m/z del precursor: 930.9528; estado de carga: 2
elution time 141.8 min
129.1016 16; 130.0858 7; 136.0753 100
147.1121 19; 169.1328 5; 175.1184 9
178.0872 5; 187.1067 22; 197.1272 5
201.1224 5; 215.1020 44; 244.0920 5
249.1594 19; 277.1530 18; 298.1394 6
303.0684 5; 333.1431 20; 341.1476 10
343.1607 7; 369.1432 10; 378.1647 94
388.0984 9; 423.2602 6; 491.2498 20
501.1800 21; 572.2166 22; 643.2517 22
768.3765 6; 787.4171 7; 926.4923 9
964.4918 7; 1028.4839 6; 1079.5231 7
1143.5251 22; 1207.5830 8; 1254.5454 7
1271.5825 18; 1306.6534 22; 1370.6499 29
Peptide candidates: {"DVYIVQDLM[Oxidation]ETDLYK": "99%"}
Monoisotopic mass: 1859.8863 Da; Precursor mass error: +2.6 ppm; Matched intensity: 74%; Backbone bonds with an ion: 8 of 14; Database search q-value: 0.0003; Measured neutral mass: 1859.891 Da
Matched peaks: 147.1121 (y1); 423.2602 (y3); 768.3765 (y6); 1143.5251 (y9); 1271.5825 (y10); 1370.6499 (y11); 215.1020 (b2); 378.1647 (b3); 491.2498 (b4); 129.1016 (y1-H2O); 130.0858 (y1-NH3); 964.4918 (y8-CH4SO); 1079.5231 (y9-CH4SO); 1207.5830 (y10-CH4SO); 1254.5454 (y10-NH3); 1306.6534 (y11-CH4SO); 187.1067 (a2); 244.0920 (internal QD); 249.1594 (internal YI-CO); 277.1530 (internal YI); 343.1607 (internal VQD); 136.0753 (imm Y)

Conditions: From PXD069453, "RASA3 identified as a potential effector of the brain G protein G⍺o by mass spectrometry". The sample originates from Mus musculus. Recorded for this sample: material: whole brain lysate immunoprecipitate; treatment: anti-Gαo IP, GDP; dose: 100 µM nucleotide; extract: gel plug in-gel tryptic digest. For digestion, trypsin was used. The experiment used Q Exactive Plus as its mass spectrometer.